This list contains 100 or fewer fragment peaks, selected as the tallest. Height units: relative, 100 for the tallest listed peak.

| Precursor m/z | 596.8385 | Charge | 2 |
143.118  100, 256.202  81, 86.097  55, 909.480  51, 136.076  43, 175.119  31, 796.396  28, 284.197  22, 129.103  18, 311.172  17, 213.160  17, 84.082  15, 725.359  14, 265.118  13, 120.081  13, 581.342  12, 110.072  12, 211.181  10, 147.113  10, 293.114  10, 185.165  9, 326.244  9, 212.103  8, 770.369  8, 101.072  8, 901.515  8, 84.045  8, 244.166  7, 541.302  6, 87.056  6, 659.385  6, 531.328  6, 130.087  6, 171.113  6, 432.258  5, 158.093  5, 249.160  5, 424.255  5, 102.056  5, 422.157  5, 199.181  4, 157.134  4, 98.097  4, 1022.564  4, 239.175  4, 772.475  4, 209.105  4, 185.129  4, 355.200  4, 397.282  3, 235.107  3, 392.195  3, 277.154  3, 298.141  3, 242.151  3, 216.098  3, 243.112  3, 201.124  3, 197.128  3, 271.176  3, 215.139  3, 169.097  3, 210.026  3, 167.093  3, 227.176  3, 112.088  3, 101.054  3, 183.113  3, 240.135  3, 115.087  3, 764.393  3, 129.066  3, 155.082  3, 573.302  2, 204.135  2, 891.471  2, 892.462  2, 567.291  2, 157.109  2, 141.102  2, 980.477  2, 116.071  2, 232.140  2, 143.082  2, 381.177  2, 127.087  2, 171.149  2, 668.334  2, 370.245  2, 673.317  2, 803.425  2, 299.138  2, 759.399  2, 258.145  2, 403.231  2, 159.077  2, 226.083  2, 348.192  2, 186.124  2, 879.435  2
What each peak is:
y_1: 175.119
y_5: 567.291
y_6: 668.334
y_7: 725.359
y_8: 796.396
y_9: 909.480
y_10: 1022.564
b_1: 171.113
b_2: 284.197
b_3: 397.282
y_1-H2O: 157.109
y_1-NH3: 158.093
y_3-NH3: 392.195
y_9-H2O: 891.471
y_9-NH3: 892.462
a_1: 143.118
a_2: 256.202
int AG-CO: 101.072
int AG: 129.066
int IA-CO: 157.134
int GT: 159.077
int IA: 185.129
int II-CO: 199.181
int II: 227.176
int AY: 235.107
int IAG: 242.151
imm L/I: 86.097
imm R-NH3: 112.088
imm Y: 136.076
Call: [+57.0215]-LIIAGTSAYAR
Confidence: moderate, 80%

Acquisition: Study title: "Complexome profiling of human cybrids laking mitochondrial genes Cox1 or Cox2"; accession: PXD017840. Taxonomy: Homo sapiens. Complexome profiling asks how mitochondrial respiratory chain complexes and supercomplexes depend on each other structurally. Experimental condition: run type: fraction series; strain: 143B osteosarcoma-derived cybrid; genotype: lacking mitochondrial MT-CO2 (Cox2); extract: blue-native gel slice, in-gel tryptic digest; fraction: 30. The proteins underwent trypsin digestion. The spectra come from Q Exactive, and fragmentation was by HCD.